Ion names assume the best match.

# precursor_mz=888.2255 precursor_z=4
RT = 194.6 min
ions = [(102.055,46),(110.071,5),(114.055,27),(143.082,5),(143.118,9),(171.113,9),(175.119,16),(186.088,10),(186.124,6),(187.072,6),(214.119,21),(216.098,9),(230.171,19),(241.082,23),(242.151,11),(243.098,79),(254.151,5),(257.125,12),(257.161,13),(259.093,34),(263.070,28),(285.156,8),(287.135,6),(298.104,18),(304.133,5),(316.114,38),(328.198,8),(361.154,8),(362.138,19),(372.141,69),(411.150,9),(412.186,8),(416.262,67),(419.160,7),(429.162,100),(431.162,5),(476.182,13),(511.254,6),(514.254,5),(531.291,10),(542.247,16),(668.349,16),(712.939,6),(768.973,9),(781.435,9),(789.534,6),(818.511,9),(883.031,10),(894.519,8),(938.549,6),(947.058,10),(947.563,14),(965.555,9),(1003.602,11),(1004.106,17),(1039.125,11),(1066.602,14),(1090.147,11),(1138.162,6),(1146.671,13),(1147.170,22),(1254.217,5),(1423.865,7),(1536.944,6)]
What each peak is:
175.119 y1 +R
416.262 y4 +GLA
531.291 y5 +D
668.349 y6 +H
781.435 y7 +I
894.519 y8 +L
965.555 y9 +A
1066.602 y10 +T
1423.865 y11 +K(tmt)
1536.944 y12 +L
768.973 y12++
818.511 y13++ +V
883.031 y14++ +E
947.058 y15++ +Q
1003.602 y16++ +L
1039.125 y17++ +A
1146.671 y19++ +NT
114.055 b1 +(ac)-A
243.098 b2 +E
372.141 b3 +E
429.162 b4 +G
542.247 b5 +I
938.549 y15-NH3++
1138.162 y19-NH3++
411.150 b4-H2O
514.254 a5
143.082 int(AA)
143.118 int(GI-CO)
171.113 int(GI)
186.088 int(AGG)
186.124 int(VN-CO)
187.072 int(EG)
214.119 int(VN)
216.098 int(NT)
241.082 int(EE-H2O)
242.151 int(LQ)
257.125 int(AAGG)
259.093 int(EE)
263.070 int(M(ox)D)
285.156 int(AGGV)
287.135 int(NTA)
298.104 int(EEG-H2O)
304.133 int(GVM(ox))
316.114 int(EEG)
361.154 int(GGVM(ox))
362.138 int(VM(ox)D)
419.160 int(GVM(ox)D)
476.182 int(M(ox)DVN)
102.055 immonium E
110.071 immonium H
230.171 tag ion
947.563 y15++ isotope
1004.106 y16++ isotope
1147.170 y19++ isotope
Best candidate: (ac)-AEEGIAAGGVM(ox)DVNTALQEVLK(tmt)TALIHDGLAR
Chance of being right: 0.99
Lower-ranked matches: -
Modifications: acetylation on the N-terminus, oxidation on M11 and a TMT 6/10/11-plex tag on K22
Precursor mass error: +0.5 ppm
Share of listed intensity explained: 93%
Precursor neutral mass: 3548.873 Da

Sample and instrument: This one is from Mus musculus. Proteolysis was carried out with trypsin. Acquired on LTQ Orbitrap Elite with HCD.